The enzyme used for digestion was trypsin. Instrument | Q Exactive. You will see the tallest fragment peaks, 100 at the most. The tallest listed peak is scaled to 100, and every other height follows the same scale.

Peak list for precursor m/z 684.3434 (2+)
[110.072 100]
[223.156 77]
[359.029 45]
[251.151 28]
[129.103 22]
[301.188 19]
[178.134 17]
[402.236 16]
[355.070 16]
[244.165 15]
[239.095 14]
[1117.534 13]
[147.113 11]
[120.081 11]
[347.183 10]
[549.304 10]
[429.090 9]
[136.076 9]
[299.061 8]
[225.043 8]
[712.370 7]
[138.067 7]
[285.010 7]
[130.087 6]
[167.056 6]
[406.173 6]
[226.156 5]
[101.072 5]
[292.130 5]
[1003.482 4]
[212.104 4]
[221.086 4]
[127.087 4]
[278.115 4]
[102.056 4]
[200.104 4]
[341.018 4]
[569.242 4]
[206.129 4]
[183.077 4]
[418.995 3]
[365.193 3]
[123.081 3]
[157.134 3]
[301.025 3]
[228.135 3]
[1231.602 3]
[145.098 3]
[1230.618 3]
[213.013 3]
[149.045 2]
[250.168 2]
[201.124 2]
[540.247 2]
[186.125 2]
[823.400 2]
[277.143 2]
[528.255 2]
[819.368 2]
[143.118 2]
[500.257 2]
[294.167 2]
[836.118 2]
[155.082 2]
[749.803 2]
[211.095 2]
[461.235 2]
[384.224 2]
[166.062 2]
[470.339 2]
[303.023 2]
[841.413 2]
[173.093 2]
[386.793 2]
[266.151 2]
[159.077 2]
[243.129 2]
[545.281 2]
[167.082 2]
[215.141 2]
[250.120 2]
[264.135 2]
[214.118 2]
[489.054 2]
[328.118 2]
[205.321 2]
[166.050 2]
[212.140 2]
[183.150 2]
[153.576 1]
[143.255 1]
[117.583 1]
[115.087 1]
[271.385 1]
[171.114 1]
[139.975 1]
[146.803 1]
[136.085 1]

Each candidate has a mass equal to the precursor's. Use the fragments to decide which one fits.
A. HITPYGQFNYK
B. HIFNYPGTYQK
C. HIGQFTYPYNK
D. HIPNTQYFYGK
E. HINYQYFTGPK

E

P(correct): 99%
Fragment ions:
- imm(Q), 101.07
- imm(H), 110.07
- imm(F), 120.08
- int(GP-CO), 127.09
- y1-H2O, 129.10
- y1-NH3, 130.09
- imm(Y), 136.08
- y1, 147.11
- int(GP), 155.08
- int(TG), 159.08
- a2, 223.16
- y2-H2O, 226.16
- int(IN), 228.14
- y2, 244.17
- int(NY-CO), 250.12
- b2, 251.15
- int(YQ-CO), 264.14
- y5-H2O^2, 266.15
- int(NY), 278.12
- int(YQ), 292.13
- y3, 301.19
- b3-H2O, 347.18
- b3, 365.19
- y4-H2O, 384.22
- y4, 402.24
- int(NYQ), 406.17
- b4, 528.26
- int(QYFT), 540.25
- y5, 549.30
- y6, 712.37
- y7-NH3, 823.40
- y8, 1003.48
- y9, 1117.53
- y10, 1230.62